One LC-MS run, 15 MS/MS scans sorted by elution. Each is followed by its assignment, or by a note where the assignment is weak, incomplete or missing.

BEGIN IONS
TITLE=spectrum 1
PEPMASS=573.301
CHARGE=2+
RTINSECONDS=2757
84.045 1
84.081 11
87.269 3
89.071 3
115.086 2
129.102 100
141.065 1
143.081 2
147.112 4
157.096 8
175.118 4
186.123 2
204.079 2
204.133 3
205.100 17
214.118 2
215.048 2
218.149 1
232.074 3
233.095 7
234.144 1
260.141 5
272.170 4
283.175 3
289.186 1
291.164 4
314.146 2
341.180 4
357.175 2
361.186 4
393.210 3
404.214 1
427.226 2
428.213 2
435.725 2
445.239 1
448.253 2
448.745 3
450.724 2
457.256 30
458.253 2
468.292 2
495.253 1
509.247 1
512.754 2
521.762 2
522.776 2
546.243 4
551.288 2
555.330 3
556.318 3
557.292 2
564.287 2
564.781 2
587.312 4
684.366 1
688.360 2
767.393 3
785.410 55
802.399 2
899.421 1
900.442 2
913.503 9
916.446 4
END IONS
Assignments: 84.081 -> immonium K-NH3; 129.102 -> y1-H2O+; 147.112 -> y1+; 205.100 -> a2+; 233.095 -> b2+; 234.144 -> y2+; 260.141 -> int MK; 283.175 -> int PK[Carbamidomethyl]; 291.164 -> y3+; 341.180 -> int KPD; 361.186 -> b3+; 393.210 -> y7++; 427.226 -> int PK[Carbamidomethyl]GS; 448.253 -> y8-H2O++; 448.745 -> y8-NH3++; 457.256 -> y8++; 495.253 -> int PDPK[Carbamidomethyl]; 522.776 -> y9++; 564.781 -> p-NH3++; 688.360 -> y6+; 767.393 -> y7-H2O+; 785.410 -> y7+; 913.503 -> y8+
Rank 1: TMKPDPK[Carbamidomethyl]GSK - 70%

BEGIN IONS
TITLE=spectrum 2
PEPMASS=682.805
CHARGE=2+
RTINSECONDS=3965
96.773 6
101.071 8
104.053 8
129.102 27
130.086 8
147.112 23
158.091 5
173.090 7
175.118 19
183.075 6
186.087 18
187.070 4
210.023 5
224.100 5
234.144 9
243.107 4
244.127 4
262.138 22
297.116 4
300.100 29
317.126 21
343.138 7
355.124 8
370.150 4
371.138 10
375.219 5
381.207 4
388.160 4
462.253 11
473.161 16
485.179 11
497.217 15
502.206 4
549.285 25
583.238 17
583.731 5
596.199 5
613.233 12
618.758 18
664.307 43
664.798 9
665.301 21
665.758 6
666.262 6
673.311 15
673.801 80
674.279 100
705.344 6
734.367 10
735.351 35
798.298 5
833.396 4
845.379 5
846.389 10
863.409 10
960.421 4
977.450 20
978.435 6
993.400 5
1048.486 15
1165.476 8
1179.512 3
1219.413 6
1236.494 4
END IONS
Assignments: 101.071 -> a1+; 104.053 -> immonium M; 129.102 -> y1-H2O+; 130.086 -> y1-NH3+; 147.112 -> y1+; 158.091 -> a2+; 186.087 -> b2+; 187.070 -> int AN[Deamidated]; 243.107 -> int NQ; 244.127 -> y2-H2O+; 262.138 -> y2+; 300.100 -> b3-NH3+; 317.126 -> b3+; 370.150 -> b4-H2O+; 371.138 -> b4-NH3+; 375.219 -> y3+; 388.160 -> b4+; 462.253 -> y4+; 485.179 -> b5-NH3+; 502.206 -> b5+; 549.285 -> y5+; 613.233 -> b6-NH3+; 664.307 -> y6+; 673.801 -> p-H2O++; 735.351 -> y7+; 863.409 -> y8+; 960.421 -> y9-NH3+; 977.450 -> y9+; 1048.486 -> y10+
Rank 1: QGMANQAN[Deamidated]SSIDK - 99%
PTMs: deamidation on N8; Molecular formula: C53H89N17O23S; Explained intensity: 55%

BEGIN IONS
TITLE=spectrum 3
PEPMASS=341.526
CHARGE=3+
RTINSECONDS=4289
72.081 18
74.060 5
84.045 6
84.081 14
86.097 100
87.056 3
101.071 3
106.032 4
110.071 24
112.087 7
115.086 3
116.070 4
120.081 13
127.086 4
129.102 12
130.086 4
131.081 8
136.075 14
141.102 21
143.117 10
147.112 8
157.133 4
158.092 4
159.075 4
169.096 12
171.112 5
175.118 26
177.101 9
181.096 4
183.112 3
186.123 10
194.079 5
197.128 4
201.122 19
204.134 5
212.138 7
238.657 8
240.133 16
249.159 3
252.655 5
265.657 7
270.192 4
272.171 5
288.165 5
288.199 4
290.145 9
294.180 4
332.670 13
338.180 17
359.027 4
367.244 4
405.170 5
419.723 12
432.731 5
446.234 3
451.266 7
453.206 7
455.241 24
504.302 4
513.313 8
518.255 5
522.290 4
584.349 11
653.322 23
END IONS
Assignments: 86.097 -> immonium L/I; 112.087 -> immonium R-NH3; 136.075 -> immonium Y; 157.133 -> a2+; 158.092 -> y1-NH3+; 175.118 -> y1+; 338.180 -> y2+; 419.723 -> y6++; 446.234 -> y7-H2O++; 451.266 -> y3+; 455.241 -> y7++; 653.322 -> y5+
Rank 1: IAK[Carbamidomethyl]SDLYR - 65%; or LAK[Carbamidomethyl]SDLYR - 20%
The I/L forms fit the peaks equally well.

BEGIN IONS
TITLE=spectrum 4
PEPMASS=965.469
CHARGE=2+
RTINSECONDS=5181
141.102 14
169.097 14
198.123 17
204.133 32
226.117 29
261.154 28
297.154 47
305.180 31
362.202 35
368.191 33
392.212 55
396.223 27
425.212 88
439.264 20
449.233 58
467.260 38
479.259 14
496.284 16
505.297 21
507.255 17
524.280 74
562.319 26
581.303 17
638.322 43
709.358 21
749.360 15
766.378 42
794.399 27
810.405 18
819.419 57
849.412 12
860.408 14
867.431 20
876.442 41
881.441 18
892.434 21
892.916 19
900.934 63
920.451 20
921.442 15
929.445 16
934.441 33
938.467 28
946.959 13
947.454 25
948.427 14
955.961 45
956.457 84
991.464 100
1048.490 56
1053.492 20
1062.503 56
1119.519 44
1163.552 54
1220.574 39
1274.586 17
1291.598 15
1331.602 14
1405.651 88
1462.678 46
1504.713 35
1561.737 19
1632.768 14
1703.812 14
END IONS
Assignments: 581.303 -> y5+; 638.322 -> y6+; 892.434 -> b7+; 955.961 -> p-H2O++; 956.457 -> p-NH3++; 1274.586 -> b11-NH3+; 1291.598 -> b11+; 1331.602 -> b12-NH3+
Rank 1: WFIFNSPSNPTGAAYTR via the M+1 peak - 30%; or MSSSNNSVVYWGTGRRK via the M+1 peak - 25%
Different peptides fit this precursor.

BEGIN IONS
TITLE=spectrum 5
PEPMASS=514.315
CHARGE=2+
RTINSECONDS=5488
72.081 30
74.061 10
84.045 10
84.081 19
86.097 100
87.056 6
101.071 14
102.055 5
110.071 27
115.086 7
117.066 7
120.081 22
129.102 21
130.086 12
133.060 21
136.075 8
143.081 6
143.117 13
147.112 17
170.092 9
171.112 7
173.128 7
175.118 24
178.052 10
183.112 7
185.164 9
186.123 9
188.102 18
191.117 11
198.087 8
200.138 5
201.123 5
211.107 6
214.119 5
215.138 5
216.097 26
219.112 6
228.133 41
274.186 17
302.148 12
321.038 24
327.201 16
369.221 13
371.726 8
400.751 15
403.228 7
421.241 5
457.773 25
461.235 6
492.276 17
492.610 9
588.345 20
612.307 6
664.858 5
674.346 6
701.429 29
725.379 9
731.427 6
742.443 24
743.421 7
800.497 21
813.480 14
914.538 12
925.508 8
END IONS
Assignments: 72.081 -> immonium V; 84.045 -> immonium E-H2O; 86.097 -> immonium L/I; 87.056 -> immonium N; 102.055 -> immonium E; 175.118 -> y1+; 186.123 -> int NV-CO; 200.138 -> a2+; 211.107 -> b2-NH3+; 214.119 -> int NV; 228.133 -> b2+; 274.186 -> y2+; 327.201 -> b3+; 400.751 -> y6++; 403.228 -> y3+; 457.773 -> y7++; 588.345 -> y4+; 701.429 -> y5+; 800.497 -> y6+; 914.538 -> y7+
Rank 1: INVIK[Carbamidomethyl]EVR - 75%

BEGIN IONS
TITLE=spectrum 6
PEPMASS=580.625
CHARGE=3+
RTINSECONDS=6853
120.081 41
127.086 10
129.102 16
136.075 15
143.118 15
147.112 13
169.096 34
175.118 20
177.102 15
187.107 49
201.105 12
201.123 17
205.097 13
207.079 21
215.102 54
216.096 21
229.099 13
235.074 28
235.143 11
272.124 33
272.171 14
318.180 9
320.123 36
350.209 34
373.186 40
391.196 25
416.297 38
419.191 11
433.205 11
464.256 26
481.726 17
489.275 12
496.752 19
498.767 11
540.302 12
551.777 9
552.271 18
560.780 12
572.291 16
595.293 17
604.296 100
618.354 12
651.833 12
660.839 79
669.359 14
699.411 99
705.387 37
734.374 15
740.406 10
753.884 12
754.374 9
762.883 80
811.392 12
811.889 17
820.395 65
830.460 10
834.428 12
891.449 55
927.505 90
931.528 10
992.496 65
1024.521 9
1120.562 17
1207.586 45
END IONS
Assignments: 129.102 -> y1-H2O+; 147.112 -> y1+; 496.752 -> y9++; 618.354 -> y5+; 651.833 -> y12-H2O++; 660.839 -> y12++; 705.387 -> y6+; 753.884 -> y13++; 992.496 -> y9+
Rank 1: VMWTQVETGSAITWK via the M+3 peak - 35%; or VMWTQ[Deamidated]VETGSAITWK via the M+2 peak - 15%
A deamidated peptide is hard to tell from a heavier isotope of the unmodified one.

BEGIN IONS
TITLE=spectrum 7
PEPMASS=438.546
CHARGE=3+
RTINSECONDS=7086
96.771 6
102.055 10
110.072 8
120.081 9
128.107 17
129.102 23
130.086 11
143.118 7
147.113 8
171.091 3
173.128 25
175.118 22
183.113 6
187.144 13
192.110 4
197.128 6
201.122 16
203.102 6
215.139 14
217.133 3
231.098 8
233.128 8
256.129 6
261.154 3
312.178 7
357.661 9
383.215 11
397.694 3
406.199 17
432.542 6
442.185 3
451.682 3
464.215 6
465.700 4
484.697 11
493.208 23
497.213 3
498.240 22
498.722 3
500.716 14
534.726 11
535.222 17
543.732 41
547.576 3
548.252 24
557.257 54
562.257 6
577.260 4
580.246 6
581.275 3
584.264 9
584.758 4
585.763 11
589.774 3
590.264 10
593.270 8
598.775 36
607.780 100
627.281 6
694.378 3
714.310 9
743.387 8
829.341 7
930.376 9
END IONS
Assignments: 102.055 -> immonium E; 129.102 -> y1-H2O+; 130.086 -> y1-NH3+; 147.113 -> y1+; 173.128 -> a2+; 183.113 -> b2-H2O+; 187.144 -> int TL-CO; 197.128 -> int TL-H2O; 201.122 -> b2+; 215.139 -> int TL; 261.154 -> y2+; 432.542 -> p-H2O+++; 500.716 -> y9++; 548.252 -> y10-H2O++; 557.257 -> y10++; 598.775 -> y11-H2O++; 607.780 -> y11++
Rank 1: VTLVSESEGLNK plus a calcium ion in place of two protons (+37.947 Da), site not determined - 40%

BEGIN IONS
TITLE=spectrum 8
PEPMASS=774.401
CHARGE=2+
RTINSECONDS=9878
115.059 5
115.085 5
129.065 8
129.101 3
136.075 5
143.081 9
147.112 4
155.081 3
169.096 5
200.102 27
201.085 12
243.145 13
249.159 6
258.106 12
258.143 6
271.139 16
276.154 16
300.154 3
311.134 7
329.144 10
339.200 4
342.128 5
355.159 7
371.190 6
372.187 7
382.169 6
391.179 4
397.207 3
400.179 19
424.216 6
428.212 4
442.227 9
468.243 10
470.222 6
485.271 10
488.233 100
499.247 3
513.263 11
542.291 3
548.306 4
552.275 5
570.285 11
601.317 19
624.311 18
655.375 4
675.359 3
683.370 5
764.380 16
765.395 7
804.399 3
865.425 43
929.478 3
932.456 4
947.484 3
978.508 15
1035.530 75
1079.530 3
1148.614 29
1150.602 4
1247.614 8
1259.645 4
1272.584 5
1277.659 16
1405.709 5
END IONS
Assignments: nothing assigned
Rank 1: no reliable match

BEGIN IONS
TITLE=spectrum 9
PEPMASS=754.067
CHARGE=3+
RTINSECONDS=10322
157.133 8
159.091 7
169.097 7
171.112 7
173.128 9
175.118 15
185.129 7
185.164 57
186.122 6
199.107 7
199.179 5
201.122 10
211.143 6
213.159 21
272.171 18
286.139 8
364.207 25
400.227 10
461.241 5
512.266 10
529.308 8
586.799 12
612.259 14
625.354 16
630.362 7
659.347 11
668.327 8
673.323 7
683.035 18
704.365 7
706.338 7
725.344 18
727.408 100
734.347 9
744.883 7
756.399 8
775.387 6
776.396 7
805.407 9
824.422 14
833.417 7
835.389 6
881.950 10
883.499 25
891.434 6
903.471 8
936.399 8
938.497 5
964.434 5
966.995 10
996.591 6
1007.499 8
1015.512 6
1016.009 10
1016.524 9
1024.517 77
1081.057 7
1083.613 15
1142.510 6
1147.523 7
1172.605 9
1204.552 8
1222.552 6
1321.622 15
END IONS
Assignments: 171.112 -> int GL; 173.128 -> int SL-CO; 175.118 -> y1+; 185.164 -> a2+; 199.107 -> int PT; 201.122 -> int SL; 213.159 -> b2+; 286.139 -> int GLD; 364.207 -> y7++; 529.308 -> y5+; 630.362 -> y6+; 727.408 -> y7+; 883.499 -> y9+; 996.591 -> y10+; 1015.512 -> y19-H2O++; 1016.009 -> y19-NH3++; 1024.517 -> y19++; 1081.057 -> y20++; 1083.613 -> y11+
Rank 1: VLNGLDDTYK[Carboxymethyl]SLGVPTGPTVR - 30%

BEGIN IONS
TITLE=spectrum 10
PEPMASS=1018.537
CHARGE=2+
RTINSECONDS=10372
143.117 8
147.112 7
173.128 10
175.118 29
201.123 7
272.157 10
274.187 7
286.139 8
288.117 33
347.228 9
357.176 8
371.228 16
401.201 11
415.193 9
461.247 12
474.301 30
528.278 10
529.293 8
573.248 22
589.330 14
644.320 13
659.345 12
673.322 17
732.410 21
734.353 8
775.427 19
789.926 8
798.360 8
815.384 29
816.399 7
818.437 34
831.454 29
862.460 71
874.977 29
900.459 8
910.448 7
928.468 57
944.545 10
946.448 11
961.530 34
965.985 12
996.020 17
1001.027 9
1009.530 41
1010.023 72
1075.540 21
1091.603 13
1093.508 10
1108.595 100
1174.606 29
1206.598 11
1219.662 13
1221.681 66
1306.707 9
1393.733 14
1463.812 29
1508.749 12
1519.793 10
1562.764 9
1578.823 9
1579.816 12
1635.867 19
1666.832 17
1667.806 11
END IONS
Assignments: 173.128 -> int IS-CO; 175.118 -> y1+; 201.123 -> int IS; 274.187 -> y2+; 286.139 -> int IGD; 288.117 -> b3+; 357.176 -> int GEIG; 401.201 -> b4+; 415.193 -> int GDGK[Carbamidomethyl]; 573.248 -> b6+; 732.410 -> y13++; 789.926 -> y14++; 798.360 -> b8-NH3+; 815.384 -> b8+; 818.437 -> y15++; 874.977 -> y16++; 910.448 -> b9-H2O+; 928.468 -> b9+; 961.530 -> y9+; 1009.530 -> p-H2O++; 1010.023 -> p-NH3++; 1075.540 -> b10+; 1108.595 -> y10+; 1221.681 -> y11+; 1463.812 -> y13+; 1635.867 -> y15+
Rank 1: TGEIGDGK[Carbamidomethyl]IFISSVDSVVR - 75%

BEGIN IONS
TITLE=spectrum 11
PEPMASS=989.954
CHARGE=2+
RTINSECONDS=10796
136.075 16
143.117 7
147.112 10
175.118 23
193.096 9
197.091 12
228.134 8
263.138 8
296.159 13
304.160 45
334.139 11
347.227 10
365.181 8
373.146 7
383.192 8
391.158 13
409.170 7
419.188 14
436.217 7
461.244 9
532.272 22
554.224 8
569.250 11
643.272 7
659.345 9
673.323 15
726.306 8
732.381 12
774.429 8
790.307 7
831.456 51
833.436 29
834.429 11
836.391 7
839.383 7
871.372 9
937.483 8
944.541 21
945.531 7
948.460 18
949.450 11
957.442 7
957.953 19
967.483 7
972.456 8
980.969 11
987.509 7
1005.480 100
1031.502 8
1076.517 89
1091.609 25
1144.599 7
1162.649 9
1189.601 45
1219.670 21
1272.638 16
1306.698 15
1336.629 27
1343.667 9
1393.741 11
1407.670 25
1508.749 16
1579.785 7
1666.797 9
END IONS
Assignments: 136.075 -> immonium Y; 175.118 -> y1+; 193.096 -> a1+; 304.160 -> y2+; 391.158 -> b3-H2O+; 409.170 -> b3+; 419.188 -> y3+; 532.272 -> y4+; 554.224 -> b4-H2O+; 643.272 -> b5+; 726.306 -> b6-CH4SO+; 732.381 -> y6+; 790.307 -> b6+; 833.436 -> y7+; 836.391 -> y15++; 948.460 -> y8+; 957.953 -> p-CH4SO++; 1005.480 -> y9+; 1076.517 -> y10+; 1189.601 -> y11+; 1272.638 -> y12-CH4SO+; 1336.629 -> y12+; 1343.667 -> y13-CH4SO+; 1407.670 -> y13+
Rank 1: [Carbamidomethyl]-YSTYAM[Oxidation]LAGDTSILDER - 65%

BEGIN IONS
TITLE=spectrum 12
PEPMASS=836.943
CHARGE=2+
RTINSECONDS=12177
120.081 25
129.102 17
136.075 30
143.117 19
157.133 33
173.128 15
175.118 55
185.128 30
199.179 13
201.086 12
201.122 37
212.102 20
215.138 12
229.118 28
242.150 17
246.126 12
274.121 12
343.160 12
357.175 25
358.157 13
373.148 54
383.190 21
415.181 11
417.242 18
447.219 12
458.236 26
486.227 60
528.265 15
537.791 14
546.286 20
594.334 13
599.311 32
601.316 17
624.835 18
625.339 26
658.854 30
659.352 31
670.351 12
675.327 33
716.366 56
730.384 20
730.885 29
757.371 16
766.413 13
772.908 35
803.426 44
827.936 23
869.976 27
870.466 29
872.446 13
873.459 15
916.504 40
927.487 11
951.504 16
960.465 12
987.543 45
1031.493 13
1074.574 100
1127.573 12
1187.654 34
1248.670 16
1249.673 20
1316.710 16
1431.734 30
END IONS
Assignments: 157.133 -> int AI-CO; 173.128 -> int LS-CO; 175.118 -> y1+; 185.128 -> int AI; 201.122 -> int LS; 229.118 -> int ID; 242.150 -> b3+; 357.175 -> b4+; 358.157 -> int IDQ[Deamidated]; 417.242 -> y3+; 537.791 -> y9++; 546.286 -> y4+; 594.334 -> y10++; 658.854 -> y11++; 659.352 -> y11++ iso1; 675.327 -> y5+; 716.366 -> y12++; 757.371 -> b8+; 772.908 -> y13++; 803.426 -> y6+; 827.936 -> p-H2O++; 870.466 -> b9+; 916.504 -> y7+; 987.543 -> y8+; 1074.574 -> y9+; 1187.654 -> y10+; 1316.710 -> y11+; 1431.734 -> y12+
Rank 1: GAIDQ[Deamidated]LSALKEEIER - 99%
PTMs: deamidation on Q5; Molecular formula: C71H121N19O27; Explained intensity: 55%

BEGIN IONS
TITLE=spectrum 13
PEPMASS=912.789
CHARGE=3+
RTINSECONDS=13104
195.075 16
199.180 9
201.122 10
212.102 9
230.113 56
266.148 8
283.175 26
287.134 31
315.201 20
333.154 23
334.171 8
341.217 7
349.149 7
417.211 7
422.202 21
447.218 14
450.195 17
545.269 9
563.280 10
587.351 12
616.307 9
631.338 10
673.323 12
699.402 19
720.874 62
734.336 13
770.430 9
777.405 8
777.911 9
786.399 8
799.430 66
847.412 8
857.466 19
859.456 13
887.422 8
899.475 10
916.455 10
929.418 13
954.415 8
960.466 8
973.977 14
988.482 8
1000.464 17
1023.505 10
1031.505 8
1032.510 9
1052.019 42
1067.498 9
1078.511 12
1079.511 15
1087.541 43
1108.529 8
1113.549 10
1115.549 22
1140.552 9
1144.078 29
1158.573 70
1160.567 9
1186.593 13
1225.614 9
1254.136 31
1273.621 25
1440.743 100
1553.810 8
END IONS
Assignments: 212.102 -> b2-H2O+; 230.113 -> b2+; 283.175 -> int PK[Carbamidomethyl]; 287.134 -> b3+; 341.217 -> int LAGV; 349.149 -> int QGY; 422.202 -> a4+; 450.195 -> b4+; 545.269 -> b5-H2O+; 563.280 -> b5+; 587.351 -> y5+; 616.307 -> b6-H2O+; 673.323 -> b7-H2O+; 720.874 -> y12++; 777.405 -> y13++; 777.911 -> y13++ iso1; 799.430 -> y7+; 887.422 -> b9-H2O+; 916.455 -> y15++; 960.466 -> b17-H2O++; 973.977 -> y16++; 1023.505 -> y17++; 1052.019 -> y18++; 1087.541 -> y19++; 1140.552 -> y10-H2O+; 1144.078 -> y20++; 1158.573 -> y10+; 1225.614 -> y21++; 1254.136 -> y22++; 1440.743 -> y12+; 1553.810 -> y13+
Rank 1: TQGYLAGVDDYIPK[Carbamidomethyl]PFDPDELVAR - 75%

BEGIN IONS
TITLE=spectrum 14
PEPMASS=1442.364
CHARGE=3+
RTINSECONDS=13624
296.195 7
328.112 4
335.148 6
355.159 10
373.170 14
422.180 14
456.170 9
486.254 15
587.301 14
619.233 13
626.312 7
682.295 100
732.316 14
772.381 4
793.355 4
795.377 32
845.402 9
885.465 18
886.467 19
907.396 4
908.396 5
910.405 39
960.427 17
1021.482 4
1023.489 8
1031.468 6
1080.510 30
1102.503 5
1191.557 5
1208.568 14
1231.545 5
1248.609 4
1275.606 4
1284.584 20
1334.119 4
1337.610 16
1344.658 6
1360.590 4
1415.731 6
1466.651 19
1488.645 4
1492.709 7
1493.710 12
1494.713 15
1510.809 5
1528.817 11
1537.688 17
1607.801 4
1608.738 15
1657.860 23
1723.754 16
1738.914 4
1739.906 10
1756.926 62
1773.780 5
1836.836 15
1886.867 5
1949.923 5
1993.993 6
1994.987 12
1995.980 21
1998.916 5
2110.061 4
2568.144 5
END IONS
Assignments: 296.195 -> b3-H2O+; 328.112 -> int PDD; 335.148 -> y2+; 422.180 -> y3+; 456.170 -> int PDDQ; 619.233 -> int PDDQY; 682.295 -> y5+; 732.316 -> int PDDQYI; 795.377 -> y6+; 910.405 -> y7+; 1023.489 -> y8+; 1080.510 -> y9+; 1208.568 -> y10+; 1284.584 -> y22++; 1334.119 -> y23++; 1337.610 -> y11+; 1466.651 -> y12+; 1494.713 -> b27++; 1537.688 -> y13+; 1608.738 -> y14+; 1723.754 -> y15+; 1739.906 -> b16-H2O+; 1836.836 -> y16+; 1949.923 -> y17+; 2568.144 -> y22+
Rank 1: VTLVSESEGLNK[Carboxymethyl]TIEVPDDQYILDAAEEQGIDLPYSC[Carbamidomethyl]R - 30%

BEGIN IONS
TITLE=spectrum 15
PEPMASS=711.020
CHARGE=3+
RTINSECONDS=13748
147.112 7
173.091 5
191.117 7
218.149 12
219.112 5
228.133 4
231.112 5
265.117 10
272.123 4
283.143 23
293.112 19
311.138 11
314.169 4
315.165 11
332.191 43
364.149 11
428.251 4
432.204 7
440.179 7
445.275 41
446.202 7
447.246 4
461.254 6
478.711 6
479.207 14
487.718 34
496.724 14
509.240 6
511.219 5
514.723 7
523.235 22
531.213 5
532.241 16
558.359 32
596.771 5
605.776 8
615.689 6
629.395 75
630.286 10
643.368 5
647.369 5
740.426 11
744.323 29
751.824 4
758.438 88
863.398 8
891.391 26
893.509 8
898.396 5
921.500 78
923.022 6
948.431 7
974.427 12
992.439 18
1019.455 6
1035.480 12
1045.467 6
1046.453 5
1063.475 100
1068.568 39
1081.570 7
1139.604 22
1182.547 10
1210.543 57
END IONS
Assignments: nothing assigned
Rank 1: no peptide assigned

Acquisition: The digestion used trypsin. Run on Q Exactive, fragmented with HCD.